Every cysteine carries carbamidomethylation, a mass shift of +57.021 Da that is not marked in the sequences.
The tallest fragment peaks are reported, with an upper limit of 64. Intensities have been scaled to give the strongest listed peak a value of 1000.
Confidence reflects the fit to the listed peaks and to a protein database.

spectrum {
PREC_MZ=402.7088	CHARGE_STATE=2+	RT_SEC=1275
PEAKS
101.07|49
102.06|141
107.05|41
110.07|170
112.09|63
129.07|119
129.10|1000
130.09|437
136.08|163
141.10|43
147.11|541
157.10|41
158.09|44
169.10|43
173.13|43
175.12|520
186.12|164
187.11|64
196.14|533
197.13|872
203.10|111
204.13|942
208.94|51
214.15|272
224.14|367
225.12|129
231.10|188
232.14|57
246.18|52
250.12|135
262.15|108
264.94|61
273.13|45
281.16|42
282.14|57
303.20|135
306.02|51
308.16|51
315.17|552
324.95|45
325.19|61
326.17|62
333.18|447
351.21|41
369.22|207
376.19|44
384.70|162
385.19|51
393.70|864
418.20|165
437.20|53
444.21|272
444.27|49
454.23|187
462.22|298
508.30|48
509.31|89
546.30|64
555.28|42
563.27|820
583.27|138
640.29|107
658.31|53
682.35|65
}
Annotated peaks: y1 (147.11), y2 (204.13), y3 (333.18), y4 (462.22), y5 (563.27), y5^2 (282.14), b6 (658.31), y1-H2O (129.10), y1-NH3 (130.09), y2-H2O (186.12), y2-NH3 (187.11), y3-H2O (315.17), y4-H2O (444.21), y5-H2O^2 (273.13), b2-H2O (224.14), b2-NH3 (225.12), b3-H2O (325.19), b3-NH3 (326.17), b4-H2O (454.23), b5-H2O (583.27), b6-H2O (640.29), a1 (101.07), a2 (214.15), precursor-H2O^2 (393.70), internal TE-CO (203.10), internal TE (231.10), imm E (102.06)
What it could be:
- QLTEEGK - confident
Mods: none; Molecular formula: C33H57N9O14; Precursor error: +0.7 ppm; Intensity explained: 65%; Bonds covered: 5 of 6; Protein: Protein FAM151A (FAM151A, Q8WW52); Residues: 159-165; Species: Homo sapiens; Precursor neutral mass: 803.403 Da; Order not shown by the fragments: Q1-L2

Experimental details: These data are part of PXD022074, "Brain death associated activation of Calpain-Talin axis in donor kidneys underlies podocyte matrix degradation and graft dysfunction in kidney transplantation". Sample species: Homo sapiens. The study asks whether proteolytic degradation of podocyte cytoskeletal proteins in kidneys donated after brain death relates to post-transplant graft dysfunction. Pooled donor kidney biopsies from suboptimal and good outcome groups were separated by SDS-PAGE, and gel lanes were cut into slices for protein topography and migration analysis (PROTOMAP). Each pool was run in two aliquot lanes. Sample details: run type: fraction series; material: kidney cortex biopsy, pooled; fraction: gel slice 13. The protein sample was treated with trypsin for digestion. The measurements were made on Q Exactive HF.